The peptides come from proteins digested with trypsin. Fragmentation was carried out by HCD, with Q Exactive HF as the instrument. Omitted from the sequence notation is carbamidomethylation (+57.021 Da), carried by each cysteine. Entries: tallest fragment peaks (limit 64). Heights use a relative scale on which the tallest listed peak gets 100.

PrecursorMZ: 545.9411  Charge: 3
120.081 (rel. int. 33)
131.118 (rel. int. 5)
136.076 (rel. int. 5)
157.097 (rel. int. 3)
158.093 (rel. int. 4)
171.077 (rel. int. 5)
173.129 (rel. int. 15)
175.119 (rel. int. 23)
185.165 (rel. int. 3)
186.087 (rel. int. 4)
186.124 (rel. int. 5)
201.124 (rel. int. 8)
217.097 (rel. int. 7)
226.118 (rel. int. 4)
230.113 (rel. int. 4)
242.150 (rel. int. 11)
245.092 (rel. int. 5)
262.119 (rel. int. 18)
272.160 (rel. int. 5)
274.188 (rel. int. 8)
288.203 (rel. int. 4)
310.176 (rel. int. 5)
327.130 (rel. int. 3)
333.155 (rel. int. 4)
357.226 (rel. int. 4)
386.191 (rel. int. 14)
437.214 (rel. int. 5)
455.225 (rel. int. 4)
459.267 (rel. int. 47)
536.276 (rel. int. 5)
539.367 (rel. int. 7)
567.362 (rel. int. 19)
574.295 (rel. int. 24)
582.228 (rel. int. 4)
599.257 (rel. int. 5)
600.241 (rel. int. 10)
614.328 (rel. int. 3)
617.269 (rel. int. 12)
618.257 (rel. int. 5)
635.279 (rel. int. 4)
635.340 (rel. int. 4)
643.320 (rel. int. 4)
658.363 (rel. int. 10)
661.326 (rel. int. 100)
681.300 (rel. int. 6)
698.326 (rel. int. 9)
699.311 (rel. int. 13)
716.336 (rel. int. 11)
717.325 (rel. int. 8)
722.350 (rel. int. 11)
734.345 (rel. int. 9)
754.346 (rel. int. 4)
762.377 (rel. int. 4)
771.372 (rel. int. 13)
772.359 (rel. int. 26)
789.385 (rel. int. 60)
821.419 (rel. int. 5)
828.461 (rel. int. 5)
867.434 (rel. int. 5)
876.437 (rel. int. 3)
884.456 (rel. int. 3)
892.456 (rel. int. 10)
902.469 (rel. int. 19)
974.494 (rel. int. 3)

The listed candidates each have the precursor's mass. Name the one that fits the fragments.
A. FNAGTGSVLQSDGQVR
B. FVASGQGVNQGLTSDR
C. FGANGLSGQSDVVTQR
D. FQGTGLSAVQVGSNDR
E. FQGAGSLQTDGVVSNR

Candidate A: FNAGTGSVLQSDGQVR. Count the b and y ions that match: 11 for A, 1 for B, 1 for C, 3 for D and 4 for E.

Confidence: 99%
Interpreted peaks: imm. F 120.081 | y1-NH3 158.093 | y1 175.119 | int NA 186.087 | int AGT 230.113 | int LQ 242.150 | b2-NH3 245.092 | b2 262.119 | y2 274.188 | b3 333.155 | y7-H2O 2+ 386.191 | y4 459.267 | y10-NH3 2+ 536.276 | y5 574.295 | b7-H2O 617.269 | b7-NH3 618.257 | b7 635.279 | y6-H2O 643.320 | y6 661.326 | b8-H2O 716.336 | b8-NH3 717.325 | b8 734.345 | y7-H2O 771.372 | y7-NH3 772.359 | y7 789.385 | y8-H2O 884.456 | y8 902.469